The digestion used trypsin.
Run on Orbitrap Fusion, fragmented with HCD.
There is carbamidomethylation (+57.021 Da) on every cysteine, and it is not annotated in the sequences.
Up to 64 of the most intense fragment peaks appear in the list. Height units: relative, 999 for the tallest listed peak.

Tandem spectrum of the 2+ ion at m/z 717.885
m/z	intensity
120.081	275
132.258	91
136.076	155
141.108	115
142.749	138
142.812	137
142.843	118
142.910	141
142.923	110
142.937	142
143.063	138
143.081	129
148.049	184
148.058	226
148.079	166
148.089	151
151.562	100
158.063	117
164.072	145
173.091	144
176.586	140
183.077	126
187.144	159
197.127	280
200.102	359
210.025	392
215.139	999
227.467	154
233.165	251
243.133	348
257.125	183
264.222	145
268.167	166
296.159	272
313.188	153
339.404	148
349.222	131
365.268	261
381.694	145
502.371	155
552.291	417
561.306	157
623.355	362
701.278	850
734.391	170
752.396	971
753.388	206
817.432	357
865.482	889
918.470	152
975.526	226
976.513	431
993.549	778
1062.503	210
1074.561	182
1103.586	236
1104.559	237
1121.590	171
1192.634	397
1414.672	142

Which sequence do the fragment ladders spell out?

The neutral mass is 1433.755 Da for the 2+ precursor at m/z 717.885.

y ions in order from the C-terminus, measured from water plus a proton (19.018):
y? 264.222: +245.204 = unidentified residues
y? 365.268: +101.046 = T
y? 623.355: +258.087 = maybe E + E
y? 752.396: +129.041 = E
y? 865.482: +113.086 = L/I
y? 993.549: +128.067 = Q
y? 1121.590: +128.041 = Q
y? 1192.634: +71.044 = A
What is left from the last y ion to MH+: 242.13 = a mass that would fit E + L/I, or K + N

Reading, N- to C-terminus: <242.13>AQQLE<258.087>T<245.204> (unresolved stretches are given as masses). L = Leu or Ile.

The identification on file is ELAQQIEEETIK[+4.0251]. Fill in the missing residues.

242.13 = EL (calculated 242.127)
258.087 = EE (calculated 258.085)
245.204 = IK[+4.0251] (calculated 245.204)
Total: 1433.755 Da calculated, 1433.755 Da from the precursor.

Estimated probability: 0.99
Assignments: 200.102 -> int AQ, 215.139 -> a2, 243.133 -> b2, 257.125 -> int QQ, 264.222 -> y2, 296.159 -> b3-H2O, 313.188 -> int LAQ, 365.268 -> y3, 552.291 -> y9-H2O++, 561.306 -> y9++, 623.355 -> y5, 734.391 -> y6-H2O, 752.396 -> y6, 865.482 -> y7, 975.526 -> y8-H2O, 976.513 -> y8-NH3, 993.549 -> y8, 1103.586 -> y9-H2O, 1104.559 -> y9-NH3, 1121.590 -> y9, 1192.634 -> y10